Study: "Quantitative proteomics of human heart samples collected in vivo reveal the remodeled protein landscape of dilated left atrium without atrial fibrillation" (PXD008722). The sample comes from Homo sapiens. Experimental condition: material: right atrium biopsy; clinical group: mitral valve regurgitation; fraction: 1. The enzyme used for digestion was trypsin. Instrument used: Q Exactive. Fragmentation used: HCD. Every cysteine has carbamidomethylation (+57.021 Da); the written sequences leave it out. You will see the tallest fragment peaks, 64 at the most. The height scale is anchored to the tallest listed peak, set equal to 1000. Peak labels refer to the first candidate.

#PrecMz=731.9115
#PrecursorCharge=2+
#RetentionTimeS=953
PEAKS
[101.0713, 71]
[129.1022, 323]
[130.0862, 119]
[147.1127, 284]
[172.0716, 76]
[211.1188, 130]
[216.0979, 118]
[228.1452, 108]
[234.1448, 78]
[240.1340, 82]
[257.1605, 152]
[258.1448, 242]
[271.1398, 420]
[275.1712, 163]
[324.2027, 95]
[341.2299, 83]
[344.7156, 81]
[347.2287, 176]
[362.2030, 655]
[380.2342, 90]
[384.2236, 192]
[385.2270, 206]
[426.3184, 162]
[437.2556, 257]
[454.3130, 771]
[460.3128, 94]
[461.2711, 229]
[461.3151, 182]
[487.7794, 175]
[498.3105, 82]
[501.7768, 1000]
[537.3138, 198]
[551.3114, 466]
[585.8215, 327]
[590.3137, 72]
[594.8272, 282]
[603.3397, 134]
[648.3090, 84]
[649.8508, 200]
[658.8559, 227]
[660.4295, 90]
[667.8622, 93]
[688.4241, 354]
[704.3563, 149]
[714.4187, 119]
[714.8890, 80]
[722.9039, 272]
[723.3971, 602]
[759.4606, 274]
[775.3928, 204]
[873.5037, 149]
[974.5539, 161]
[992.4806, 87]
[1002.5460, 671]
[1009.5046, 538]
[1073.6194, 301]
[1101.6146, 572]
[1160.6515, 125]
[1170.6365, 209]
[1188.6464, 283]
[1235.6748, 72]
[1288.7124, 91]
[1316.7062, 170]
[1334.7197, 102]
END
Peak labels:
y1 147.1127
y2 275.1712
y3 362.2030
y4 461.2711
y5 590.3137
y6 704.3563
y7 775.3928
y9 1009.5046
y11 1235.6748
b2 228.1452
b3 341.2299
b4 454.3130
b6 688.4241
b6²⁺ 344.7156
b7 759.4606
b7²⁺ 380.2342
b8 873.5037
b8²⁺ 437.2556
b9 1002.5460
b9²⁺ 501.7768
b10 1101.6146
b10²⁺ 551.3114
b11 1188.6464
b11²⁺ 594.8272
b12 1316.7062
b12²⁺ 658.8559
y1-H2O 129.1022
y1-NH3 130.0862
y2-H2O 257.1605
y2-NH3 258.1448
y9-NH3 992.4806
b2-NH3 211.1188
b3-NH3 324.2027
b11-H2O 1170.6365
b11-H2O²⁺ 585.8215
b12-H2O²⁺ 649.8508
a4 426.3184
a6 660.4295
a9 974.5539
a10 1073.6194
a11 1160.6515
a12 1288.7124
parent-H2O²⁺ 722.9039
parent-NH3²⁺ 723.3971
internal SQ 216.0979
internal PHANEV 648.3090
Q immonium 101.0713
Leading candidate: ARLLPHANEVSQK
Match probability: 0.99
Modifications: none; Monoisotopic mass: 1461.8052 Da; Error: +2.2 ppm; Share of listed intensity explained: 83%; Protein match: Apolipoprotein A-IV (APOA4, P06727); Protein positions: 111-123; Taxon: Homo sapiens; Neutral mass: 1461.808 Da; Order not fixed by the main ion series: A1-R2, P5-H6